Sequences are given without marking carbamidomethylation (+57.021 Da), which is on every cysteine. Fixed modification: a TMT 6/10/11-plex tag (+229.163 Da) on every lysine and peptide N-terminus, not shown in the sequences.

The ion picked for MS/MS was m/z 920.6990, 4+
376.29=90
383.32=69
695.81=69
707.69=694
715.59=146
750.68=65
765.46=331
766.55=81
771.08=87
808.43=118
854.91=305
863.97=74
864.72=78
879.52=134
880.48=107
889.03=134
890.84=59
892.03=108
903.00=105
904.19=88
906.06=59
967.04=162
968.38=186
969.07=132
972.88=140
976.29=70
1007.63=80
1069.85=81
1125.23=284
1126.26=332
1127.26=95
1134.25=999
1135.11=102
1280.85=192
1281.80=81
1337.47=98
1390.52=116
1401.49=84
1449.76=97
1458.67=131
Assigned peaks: 376.29 (y(1)) | 383.32 (y(4)^2) | 695.81 (b(7)^2) | 707.69 (y(10)^2) | 765.46 (y(4)) | 766.55 (y(4) 13C) | 879.52 (y(5)) | 976.29 (b(12)^2) | 1007.63 (y(6)) | 1069.85 (b(13)^2) | 1125.23 (b(14)-H2O^2) | 1134.25 (b(14)^2) | 1280.85 (b(17)^2) | 1337.47 (b(18)^2) | 1390.52 (b(7)) | 1401.49 (b(19)^2) | 1458.67 (b(20)^2)
Sequence: KPEDW(+31.99)DEEMDGEWEPPVIQNPEYK
How sure: unlikely
Precursor neutral mass: 3678.767 Da

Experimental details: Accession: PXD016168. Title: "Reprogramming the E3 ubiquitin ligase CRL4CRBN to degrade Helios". Origin (species): Homo sapiens. Experimental condition: run type: fraction series; strain: Jurkat; material: cells; health: T-cell acute lymphoblastic leukemia cell line; time: 4 hours; tmt channels: vehicle (DMSO) x3, ALV1 1 µM, ALV2 1 µM; fraction: 13. Digestion enzyme: trypsin. Instrument and fragmentation method: Orbitrap Fusion Lumos, CID. MS2 resolution: low (0.5 m/z tolerance).